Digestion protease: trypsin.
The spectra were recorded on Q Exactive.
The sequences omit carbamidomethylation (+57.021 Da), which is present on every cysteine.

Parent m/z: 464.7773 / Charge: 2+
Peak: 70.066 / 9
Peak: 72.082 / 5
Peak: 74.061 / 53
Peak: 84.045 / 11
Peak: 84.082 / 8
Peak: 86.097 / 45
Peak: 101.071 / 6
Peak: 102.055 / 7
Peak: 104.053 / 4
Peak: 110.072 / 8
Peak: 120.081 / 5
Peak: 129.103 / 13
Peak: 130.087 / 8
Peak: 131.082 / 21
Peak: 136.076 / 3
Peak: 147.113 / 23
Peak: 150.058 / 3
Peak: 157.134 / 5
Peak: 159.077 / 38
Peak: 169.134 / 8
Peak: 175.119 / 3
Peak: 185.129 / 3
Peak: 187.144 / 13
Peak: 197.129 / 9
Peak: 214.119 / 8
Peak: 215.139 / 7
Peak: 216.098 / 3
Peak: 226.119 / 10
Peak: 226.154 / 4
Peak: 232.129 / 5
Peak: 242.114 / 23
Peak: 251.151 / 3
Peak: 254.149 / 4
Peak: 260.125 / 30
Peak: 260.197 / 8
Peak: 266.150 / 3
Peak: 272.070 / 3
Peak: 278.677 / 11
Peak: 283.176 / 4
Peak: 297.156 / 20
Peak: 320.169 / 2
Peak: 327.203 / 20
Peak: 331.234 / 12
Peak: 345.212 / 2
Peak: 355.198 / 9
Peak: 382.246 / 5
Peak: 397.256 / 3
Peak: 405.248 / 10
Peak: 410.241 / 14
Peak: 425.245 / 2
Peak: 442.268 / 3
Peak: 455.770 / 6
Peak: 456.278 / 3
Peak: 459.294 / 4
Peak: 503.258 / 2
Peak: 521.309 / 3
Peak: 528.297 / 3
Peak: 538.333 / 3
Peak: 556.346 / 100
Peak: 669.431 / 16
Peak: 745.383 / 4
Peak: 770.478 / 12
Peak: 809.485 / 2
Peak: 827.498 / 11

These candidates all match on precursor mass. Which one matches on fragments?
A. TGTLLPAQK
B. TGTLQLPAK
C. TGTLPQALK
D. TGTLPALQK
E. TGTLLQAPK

(C)
b and y ions matched in the spectrum: 8 for A, 8 for B, 11 for C, 9 for D and 8 for E.

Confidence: near certain
Explained peaks: {"immonium P": 70.066, "a1": 74.061, "immonium Q-NH3": 84.045, "immonium K-NH3": 84.082, "immonium L/I": 86.097, "immonium Q": 101.071, "y1-H2O": 129.103, "y1-NH3": 130.087, "a2": 131.082, "y1": 147.113, "int AL-CO": 157.134, "b2": 159.077, "int AL": 185.129, "int TL-CO": 187.144, "int TL-H2O": 197.129, "int TL": 215.139, "int PQ": 226.119, "a3": 232.129, "b3-H2O": 242.114, "b3": 260.125, "y2": 260.197, "y5++": 278.677, "int PQA": 297.156, "y3": 331.234, "b4-H2O": 355.198, "y8-H2O++": 405.248, "int LPQA": 410.241, "y4-NH3": 442.268, "p-H2O++": 455.770, "p-H2O++ isotope": 456.278, "y4": 459.294, "y5": 556.346, "y6": 669.431, "y7": 770.478, "y8-H2O": 809.485, "y8": 827.498}